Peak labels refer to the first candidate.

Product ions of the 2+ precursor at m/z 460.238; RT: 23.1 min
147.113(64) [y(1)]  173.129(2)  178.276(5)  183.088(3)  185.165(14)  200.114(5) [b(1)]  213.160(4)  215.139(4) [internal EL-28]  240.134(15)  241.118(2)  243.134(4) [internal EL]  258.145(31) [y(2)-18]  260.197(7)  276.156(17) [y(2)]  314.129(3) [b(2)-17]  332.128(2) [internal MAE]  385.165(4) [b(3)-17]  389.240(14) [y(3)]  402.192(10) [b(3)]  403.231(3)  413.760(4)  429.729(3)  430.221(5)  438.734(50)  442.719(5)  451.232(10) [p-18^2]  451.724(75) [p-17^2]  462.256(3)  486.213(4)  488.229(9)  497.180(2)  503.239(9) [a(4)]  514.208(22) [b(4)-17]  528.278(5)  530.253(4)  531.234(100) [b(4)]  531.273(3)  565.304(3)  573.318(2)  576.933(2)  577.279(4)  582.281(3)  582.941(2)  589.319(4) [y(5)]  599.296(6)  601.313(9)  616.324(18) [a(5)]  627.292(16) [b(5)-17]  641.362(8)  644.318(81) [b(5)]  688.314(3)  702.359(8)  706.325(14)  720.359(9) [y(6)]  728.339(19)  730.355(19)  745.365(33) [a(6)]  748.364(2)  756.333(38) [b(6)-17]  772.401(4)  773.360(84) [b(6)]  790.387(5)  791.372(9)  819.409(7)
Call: [Carbamyl]-RMAELEK
Conf.: 90%
PTMs: carbamylation on the N-terminus
Chemical formula: C37H66N12O13S
Monoisotopic mass: 918.4593 Da
Residues the ladder does not order: none

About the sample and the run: Species in the dataset: Homo sapiens and Mus musculus. Experimental condition: genotype: JMJD5 wild type. Protease: trypsin. MS2 spectra: HCD, acquired on Orbitrap Fusion Lumos.